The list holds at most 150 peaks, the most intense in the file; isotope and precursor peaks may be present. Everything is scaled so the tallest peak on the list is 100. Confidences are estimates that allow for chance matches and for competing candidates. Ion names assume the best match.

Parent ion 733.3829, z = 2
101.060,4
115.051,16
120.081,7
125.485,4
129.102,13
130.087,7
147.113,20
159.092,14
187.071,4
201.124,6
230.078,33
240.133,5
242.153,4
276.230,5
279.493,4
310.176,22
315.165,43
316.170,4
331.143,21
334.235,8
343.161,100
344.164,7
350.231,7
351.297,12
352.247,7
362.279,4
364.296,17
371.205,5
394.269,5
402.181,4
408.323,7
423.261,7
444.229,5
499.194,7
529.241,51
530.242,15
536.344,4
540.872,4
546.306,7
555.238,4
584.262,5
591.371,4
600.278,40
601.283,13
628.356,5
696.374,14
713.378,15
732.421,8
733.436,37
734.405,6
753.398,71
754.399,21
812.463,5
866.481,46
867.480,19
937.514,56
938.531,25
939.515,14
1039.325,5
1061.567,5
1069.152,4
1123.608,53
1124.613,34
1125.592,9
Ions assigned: 147.11 y1; 310.18 y2; 423.26 y3; 536.34 y4; 696.37 y5; 753.40 y6; 866.48 y7; 937.51 y8; 1123.61 y9; 115.05 b1; 230.08 b2; 343.16 b3; 529.24 b4; 600.28 b5; 129.10 y1-H2O; 130.09 y1-NH3; 315.17 a3; 331.14 int. LGC[Carbamidomethyl]; 402.18 int. ALGC[Carbamidomethyl]; 444.23 int. LGC[Carbamidomethyl]L; 159.09 imm(W); 316.17 a3 M+1; 344.16 b3 M+1; 530.24 b4 M+1; 601.28 b5 M+1; 754.40 y6 M+1; 867.48 y7 M+1; 1124.61 y9 M+1
First choice: [Carbamyl]-ADIWALGC[Carbamidomethyl]LLYK
Match confidence: firm, 99%
Modified residues: carbamylation on the N-terminus and carbamidomethylation on C8
Molecular formula: C68H104N16O18S
Precursor mass error: +5.3 ppm
Intensity explained: 73%
Backbone bonds with an ion: 11 of 11
Neutral mass: 1464.751 Da
Stretches of unproven order: none

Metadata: The sample analysed here came from Homo sapiens. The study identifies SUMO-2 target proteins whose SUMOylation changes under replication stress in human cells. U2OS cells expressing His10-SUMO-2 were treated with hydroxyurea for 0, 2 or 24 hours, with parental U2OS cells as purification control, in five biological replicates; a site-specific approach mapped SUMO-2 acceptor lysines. The sample: strain: U2OS; extract: His10-SUMO-2 conjugate purification (denaturing). Protease used: trypsin. The experiment used HCD for fragmentation.